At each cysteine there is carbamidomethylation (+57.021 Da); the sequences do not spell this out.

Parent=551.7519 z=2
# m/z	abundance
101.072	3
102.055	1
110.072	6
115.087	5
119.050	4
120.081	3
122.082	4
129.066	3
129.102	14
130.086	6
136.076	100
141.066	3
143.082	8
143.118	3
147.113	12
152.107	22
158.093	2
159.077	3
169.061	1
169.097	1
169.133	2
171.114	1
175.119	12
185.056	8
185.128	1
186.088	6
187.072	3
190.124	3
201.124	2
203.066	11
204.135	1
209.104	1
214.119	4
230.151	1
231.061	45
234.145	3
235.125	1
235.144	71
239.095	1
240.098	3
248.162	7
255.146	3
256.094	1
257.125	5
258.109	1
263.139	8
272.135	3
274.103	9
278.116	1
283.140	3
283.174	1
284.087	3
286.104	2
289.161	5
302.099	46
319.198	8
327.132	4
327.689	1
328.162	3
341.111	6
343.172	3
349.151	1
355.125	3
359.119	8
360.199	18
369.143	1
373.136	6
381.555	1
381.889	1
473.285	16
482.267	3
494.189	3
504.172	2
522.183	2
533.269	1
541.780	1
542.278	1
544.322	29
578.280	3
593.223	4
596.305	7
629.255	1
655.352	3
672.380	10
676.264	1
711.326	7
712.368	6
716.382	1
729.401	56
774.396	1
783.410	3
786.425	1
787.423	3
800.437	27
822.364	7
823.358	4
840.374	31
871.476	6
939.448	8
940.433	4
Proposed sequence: YVEDNYATK [strong, 90%]
Modifications: none
Chemical formula: C49H71N11O18
Calculated mass: 1101.4979 Da
Matched intensity: 39%
Cleavages seen: 8 of 8
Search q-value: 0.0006
Organism: Escherichia coli
Order not shown by the fragments: none
Peaks accounted for: 147.113 = y1, 248.162 = y2, 319.198 = y3, 482.267 = y4, 596.305 = y5, 711.326 = y6, 840.374 = y7, 939.448 = y8, 263.139 = b2, 129.102 = y1-H2O, 130.086 = y1-NH3, 230.151 = y2-H2O, 822.364 = y7-H2O, 823.358 = y7-NH3, 235.144 = a2, 341.111 = int(EDN-H2O), 349.151 = int(NYA), 359.119 = int(EDN), 522.183 = int(EDNY), 102.055 = Imm-E, 136.076 = Imm-Y
Likely interfering peptide: DDAAGQAIANR (2+), giving 175.119 = y1, 231.061 = b2, 289.161 = y2, 302.099 = b3, 360.199 = y3, 373.136 = b4, 473.285 = y4, 544.322 = y5, 629.255 = b7, 672.380 = y6, 729.401 = y7, 800.437 = y8, 871.476 = y9

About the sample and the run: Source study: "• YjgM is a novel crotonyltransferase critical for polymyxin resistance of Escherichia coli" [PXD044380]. This sample is of Escherichia coli origin. The sample: material: whole-cell protein; genotype: wild type; extract: crotonyl-lysine peptide enrichment. Enzymatic digestion was performed using trypsin. Mass spectrometer: Q Exactive. Fragmentation method: HCD.